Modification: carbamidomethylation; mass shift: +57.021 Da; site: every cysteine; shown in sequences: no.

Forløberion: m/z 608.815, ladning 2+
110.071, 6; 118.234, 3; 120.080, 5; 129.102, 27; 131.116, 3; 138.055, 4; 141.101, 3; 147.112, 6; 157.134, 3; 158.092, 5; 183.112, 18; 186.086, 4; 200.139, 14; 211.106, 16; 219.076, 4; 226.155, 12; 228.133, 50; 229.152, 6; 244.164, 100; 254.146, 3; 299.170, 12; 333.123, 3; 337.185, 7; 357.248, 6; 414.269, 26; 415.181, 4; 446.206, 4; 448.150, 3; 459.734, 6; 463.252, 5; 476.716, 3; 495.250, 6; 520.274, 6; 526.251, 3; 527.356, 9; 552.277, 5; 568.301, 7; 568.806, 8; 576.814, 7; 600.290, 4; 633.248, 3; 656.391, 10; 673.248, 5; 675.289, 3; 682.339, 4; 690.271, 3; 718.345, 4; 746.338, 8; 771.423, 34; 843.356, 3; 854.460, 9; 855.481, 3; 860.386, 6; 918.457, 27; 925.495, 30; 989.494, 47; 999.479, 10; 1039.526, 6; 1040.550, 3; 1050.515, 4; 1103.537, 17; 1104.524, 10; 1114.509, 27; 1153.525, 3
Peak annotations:
y1	147.11
y2	244.16
y3	357.25
y4	414.27
y5	527.36
y6	656.39
y7	771.42
y8	918.46
y8++	459.73
y9	989.49
y9++	495.25
y10	1103.54
y10++	552.28
b2	228.13
b3	299.17
b4	446.21
b6	690.27
b8	860.39
y1-H2O	129.10
y2-H2O	226.16
y8-CH4SO	854.46
y9-CH4SO	925.50
y9-CH4SO++	463.25
y10-CH4SO++	520.27
b2-NH3	211.11
b6-NH3	673.25
b8-NH3	843.36
a2	200.14
p-CH4SO++	576.81
NA-CO internal	158.09
NA internal	186.09
NAM(ox) internal	333.12
DEIG internal	415.18
NAM(ox)D internal	448.15
Match: LNAM(ox)DEIGLPK
Match probability: 99%
Calculated monoisotopic mass: 1215.6169 Da | Share of listed intensity explained: 75% | Source protein: Ras GTPase-activating-like protein IQGAP1 (IQGAP1, P46940) | Residues: 120-130 | Observed mass: 1215.615 Da | Order not shown by the fragments: none

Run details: Organism(s): Homo sapiens. Method used for fragmentation: HCD.